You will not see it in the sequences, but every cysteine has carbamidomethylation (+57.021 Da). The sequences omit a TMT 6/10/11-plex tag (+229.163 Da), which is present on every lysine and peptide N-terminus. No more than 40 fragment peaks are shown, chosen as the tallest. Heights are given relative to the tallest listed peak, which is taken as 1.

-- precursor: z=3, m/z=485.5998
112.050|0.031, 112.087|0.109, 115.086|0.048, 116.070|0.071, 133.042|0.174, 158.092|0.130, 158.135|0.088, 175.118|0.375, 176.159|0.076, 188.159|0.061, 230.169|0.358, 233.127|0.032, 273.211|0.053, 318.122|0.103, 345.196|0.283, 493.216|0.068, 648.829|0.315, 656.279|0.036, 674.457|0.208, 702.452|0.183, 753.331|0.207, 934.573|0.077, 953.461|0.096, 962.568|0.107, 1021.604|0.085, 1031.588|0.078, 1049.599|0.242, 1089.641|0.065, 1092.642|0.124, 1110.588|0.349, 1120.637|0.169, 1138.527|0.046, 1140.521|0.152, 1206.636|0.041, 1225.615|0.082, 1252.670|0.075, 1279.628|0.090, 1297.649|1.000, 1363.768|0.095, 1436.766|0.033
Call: DKPYSACR
ID confidence: 99%
Monoisotopic mass: 1453.7753 Da
Precursor error: +1.5 ppm
Backbone bonds with an ion: 7 of 7
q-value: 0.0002
Source protein: Kazal-like domain-containing protein (NEMVEDRAFT_v1g205537, A7S1Y8)
Precursor neutral mass: 1453.778 Da
Residues the ladder does not order: none
Fragment ions: y1 175.118; intact tag 230.169; y7 1110.588; b1 345.196; b5 1049.599; a2 674.457; y6 753.331; b2 702.452; immonium C(cam) 133.042; b6 1120.637; y1-17 158.092; a6 1092.642; immonium R-17 112.087; b4 962.568; y2-17 318.122; a5 1021.604; b5-18 1031.588; a4 934.573; y4 493.216; y5 656.279

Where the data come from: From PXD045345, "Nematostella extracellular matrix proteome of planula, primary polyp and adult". organism=Nematostella vectensis. Sample details: material: decellularized mesoglea (extracellular matrix). Proteolytic enzyme: trypsin. Tandem mass spectra were obtained on Q Exactive.